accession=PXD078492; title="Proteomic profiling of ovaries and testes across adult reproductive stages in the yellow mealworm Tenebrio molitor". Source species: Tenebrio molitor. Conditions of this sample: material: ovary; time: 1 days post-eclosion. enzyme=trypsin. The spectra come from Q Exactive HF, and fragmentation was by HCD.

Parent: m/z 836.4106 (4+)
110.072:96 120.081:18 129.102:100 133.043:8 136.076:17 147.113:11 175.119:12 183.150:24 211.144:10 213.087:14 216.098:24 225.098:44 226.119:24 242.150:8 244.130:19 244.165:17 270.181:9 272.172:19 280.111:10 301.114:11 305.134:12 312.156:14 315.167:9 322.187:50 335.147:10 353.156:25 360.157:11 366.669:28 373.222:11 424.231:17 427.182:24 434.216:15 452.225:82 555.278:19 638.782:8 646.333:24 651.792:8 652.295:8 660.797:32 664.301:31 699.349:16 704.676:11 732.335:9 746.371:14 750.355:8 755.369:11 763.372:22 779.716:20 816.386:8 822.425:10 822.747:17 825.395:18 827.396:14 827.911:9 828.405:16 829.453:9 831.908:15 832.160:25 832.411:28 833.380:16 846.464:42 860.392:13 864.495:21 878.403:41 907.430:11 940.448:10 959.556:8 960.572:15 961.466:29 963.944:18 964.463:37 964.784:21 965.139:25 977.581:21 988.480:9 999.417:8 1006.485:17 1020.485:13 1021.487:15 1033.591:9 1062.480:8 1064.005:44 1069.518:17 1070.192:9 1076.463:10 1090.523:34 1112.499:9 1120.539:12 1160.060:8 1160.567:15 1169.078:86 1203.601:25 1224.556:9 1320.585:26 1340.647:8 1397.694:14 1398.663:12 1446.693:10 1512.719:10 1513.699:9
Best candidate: HSQVPDVDKPISINYHDGHLEDSIC(cam)ITPR 99%
Modified residues: carbamidomethylation on C25
Elemental formula: C144H224N42O48S
Calculated monoisotopic mass: 3341.6099 Da
Backbone bonds with an ion: 23 of 28
Protein: Apolipophorin (GEV33_014302, A0A8J6LD42)
Residues: 102-130
Organism: Tenebrio molitor
Observed mass: 3341.613 Da
Fragment matches: 110.07 H immonium, 133.04 C(cam) immonium, 136.08 Y immonium, 175.12 y1+, 183.15 internal PI-CO, 211.14 internal PI, 213.09 internal PD, 216.10 internal SQ, 225.10 b2+, 244.13 internal DK, 272.17 y2+, 312.16 internal VPD, 315.17 internal SQV, 335.15 b3-H2O+, 353.16 b3+, 373.22 y3+, 424.23 a4+, 427.18 internal PDVD, 434.22 b4-H2O+, 452.23 b4+, 555.28 internal PDVDK, 646.33 y5+, 664.30 b6+, 699.35 y12++, 763.37 b7+, 779.72 y20+++, 816.39 y14-H2O++, 822.43 y21+++, 825.40 y14++, 831.91 precursor-H2O++++, 832.16 precursor-NH3++++, 832.41 precursor-NH3++++ isotope, 846.46 y7+, 860.39 b8-H2O+, 878.40 b8+, 907.43 b16-NH3++, 961.47 y8+, 963.94 y16++, 964.46 y25+++, 988.48 b9-H2O+, 1006.49 b9+, 1020.49 y17++, 1064.01 y18++, 1090.52 y9+, 1120.54 y19++, 1160.06 y20-H2O++, 1160.57 y20-NH3++, 1169.08 y20++, 1203.60 y10+, 1340.65 y11+, 1397.69 y12+, 1512.72 y13+